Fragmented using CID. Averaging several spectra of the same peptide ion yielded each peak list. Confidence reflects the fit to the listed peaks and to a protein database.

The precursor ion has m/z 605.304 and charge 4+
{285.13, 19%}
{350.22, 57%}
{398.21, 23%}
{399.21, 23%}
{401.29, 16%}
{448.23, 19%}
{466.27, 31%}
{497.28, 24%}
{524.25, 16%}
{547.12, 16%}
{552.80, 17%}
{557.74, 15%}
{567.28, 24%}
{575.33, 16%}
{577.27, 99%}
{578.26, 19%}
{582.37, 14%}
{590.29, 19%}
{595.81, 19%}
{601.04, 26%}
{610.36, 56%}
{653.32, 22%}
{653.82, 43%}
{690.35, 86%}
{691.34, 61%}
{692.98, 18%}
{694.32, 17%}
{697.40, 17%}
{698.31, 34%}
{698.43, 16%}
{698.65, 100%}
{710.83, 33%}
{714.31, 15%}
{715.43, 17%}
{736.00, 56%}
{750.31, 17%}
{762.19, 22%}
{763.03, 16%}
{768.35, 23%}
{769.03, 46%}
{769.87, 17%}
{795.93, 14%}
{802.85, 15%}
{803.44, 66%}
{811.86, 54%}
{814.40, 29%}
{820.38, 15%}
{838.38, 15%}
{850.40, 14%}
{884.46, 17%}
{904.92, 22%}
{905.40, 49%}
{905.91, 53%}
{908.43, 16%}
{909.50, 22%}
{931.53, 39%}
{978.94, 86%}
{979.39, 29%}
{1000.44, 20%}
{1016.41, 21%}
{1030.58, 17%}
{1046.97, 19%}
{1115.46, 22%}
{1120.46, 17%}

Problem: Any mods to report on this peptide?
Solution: Yes: carbamidomethylation on C11 and carbamidomethylation on C18.

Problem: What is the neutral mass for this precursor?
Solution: 2417.187 Da. Working: subtract the proton mass 1.00728 from the m/z, then multiply by 4.

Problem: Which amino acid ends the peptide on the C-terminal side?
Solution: Arginine, R.

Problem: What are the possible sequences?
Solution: LVLHFWSDDDC(cam)VKILELC(cam)R
How sure: 0.99

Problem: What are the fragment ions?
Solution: internal-HF 285.13; internal-VLH 350.22; internal-LHF 398.21; y3+ 448.23; y7++ 466.27; internal-VLHF 497.28; y4+ 577.27; y4+ 13C 578.26; a5+ 582.37; y9++ 595.81; precursor-NH3++++ 601.04; b5+ 610.36; y10++ 653.32; y5+ 690.35; y16+++ 698.31; y11++ 710.83; y17+++ 736.00; y12++ 768.35; y18+++ 769.03; y13-H2O++ 802.85; y6+ 803.44; y13++ 811.86; y14++ 904.92; y7+ 931.53; y8+ 1030.58; y16++ 1046.97

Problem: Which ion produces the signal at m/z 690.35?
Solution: That peak, m/z 690.35, is y5+: the last 5 residues (LELCR), charge 1+.

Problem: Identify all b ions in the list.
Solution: b5.

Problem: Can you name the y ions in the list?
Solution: y3, y4, y5, y6, y7, y8, y9, y10, y11, y12, y13, y14, y16, y17 and y18.